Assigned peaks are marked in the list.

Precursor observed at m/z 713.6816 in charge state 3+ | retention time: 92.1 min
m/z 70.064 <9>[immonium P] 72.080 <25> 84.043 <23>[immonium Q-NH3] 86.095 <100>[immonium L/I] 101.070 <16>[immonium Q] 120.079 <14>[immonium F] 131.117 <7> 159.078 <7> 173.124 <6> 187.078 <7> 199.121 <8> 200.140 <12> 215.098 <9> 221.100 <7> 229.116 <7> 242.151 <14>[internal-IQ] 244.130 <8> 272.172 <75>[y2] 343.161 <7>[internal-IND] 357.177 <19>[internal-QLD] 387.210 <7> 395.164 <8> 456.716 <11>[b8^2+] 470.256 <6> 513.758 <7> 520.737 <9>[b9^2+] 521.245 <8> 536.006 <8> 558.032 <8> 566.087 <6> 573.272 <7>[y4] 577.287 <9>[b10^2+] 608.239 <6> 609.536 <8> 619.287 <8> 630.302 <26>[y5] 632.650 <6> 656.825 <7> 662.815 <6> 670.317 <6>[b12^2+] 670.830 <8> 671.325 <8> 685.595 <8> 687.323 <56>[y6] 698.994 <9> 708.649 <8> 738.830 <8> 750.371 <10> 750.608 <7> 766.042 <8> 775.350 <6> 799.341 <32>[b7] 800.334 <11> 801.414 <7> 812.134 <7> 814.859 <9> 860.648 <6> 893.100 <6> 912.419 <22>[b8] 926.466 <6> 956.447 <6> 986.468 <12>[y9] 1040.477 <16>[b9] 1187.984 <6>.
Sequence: HINDDGFIQLDALGGWDPR (prob. 99%)
Error: +2.3 ppm
Matched intensity: 58%
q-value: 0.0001
Species: Haloferax mediterranei
Measured neutral mass: 2138.023 Da
Order taken from the database: H1-F7, D11-A12, W16-D17, P18-R19

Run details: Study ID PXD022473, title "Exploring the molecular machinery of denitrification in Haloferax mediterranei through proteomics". The sample originates from Haloferax mediterranei ATCC 33500. Sample details: strain: R-4 (ATCC 33500); material: membrane fraction (detergent micelles); genotype: wild type; treatment: anaerobic with 50 mM nitrate (denitrifying); time: 6 days anaerobic incubation; medium: 20% salt water with 0.5% yeast extract; extract: Triton X-100 solubilised membrane proteins; method: reversed-phase peptide LC, positive ESI QTOF, Auto MS/MS. Peptides were generated by digestion with trypsin. For these spectra the fragmentation method was CID.